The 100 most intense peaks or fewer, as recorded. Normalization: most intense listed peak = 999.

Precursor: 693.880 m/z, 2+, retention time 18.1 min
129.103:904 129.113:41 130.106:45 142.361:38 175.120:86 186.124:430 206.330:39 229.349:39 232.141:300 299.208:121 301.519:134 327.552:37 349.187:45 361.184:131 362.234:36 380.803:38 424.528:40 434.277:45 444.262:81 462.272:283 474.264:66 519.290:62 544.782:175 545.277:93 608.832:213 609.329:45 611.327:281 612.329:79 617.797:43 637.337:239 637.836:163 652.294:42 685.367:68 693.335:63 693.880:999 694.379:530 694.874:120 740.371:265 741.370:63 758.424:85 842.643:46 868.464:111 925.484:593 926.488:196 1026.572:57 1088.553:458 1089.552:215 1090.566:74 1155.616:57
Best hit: LGKYGKEHLEGR
ID confidence: 0.99
PTMs: none
Theoretical neutral mass: 1385.7415 Da
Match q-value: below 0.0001
Organism: Streptomyces peucetius
Order not shown by the fragments: none
Fragment ions: R immonium = 129.113; y1 = 175.120; internal GK = 186.124; y2 = 232.141; b3 = 299.208; internal GKY = 349.187; y3 = 361.184; a4 = 434.277; b4-H2O = 444.262; b4 = 462.272; y4 = 474.264; b5 = 519.290; y9++ = 544.782; y10++ = 608.832; y10++ isotope = 609.329; y5 = 611.327; y5 isotope = 612.329; y11++ = 637.337; y11++ isotope = 637.836; p-NH3++ = 685.367; p++ = 693.880; p++ isotope = 694.379; y6 = 740.371; y6 isotope = 741.370; b7-H2O = 758.424; y7 = 868.464; y8 = 925.484; y8 isotope = 926.488; b9 = 1026.572; y9 = 1088.553; y9 isotope = 1089.552; b10 = 1155.616

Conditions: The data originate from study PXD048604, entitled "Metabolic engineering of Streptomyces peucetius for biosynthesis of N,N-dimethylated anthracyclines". The sample material stems from Streptomyces peucetius subsp. caesius. Cleaved with trypsin. The instrument was Q Exactive HF, and the fragmentation method was HCD.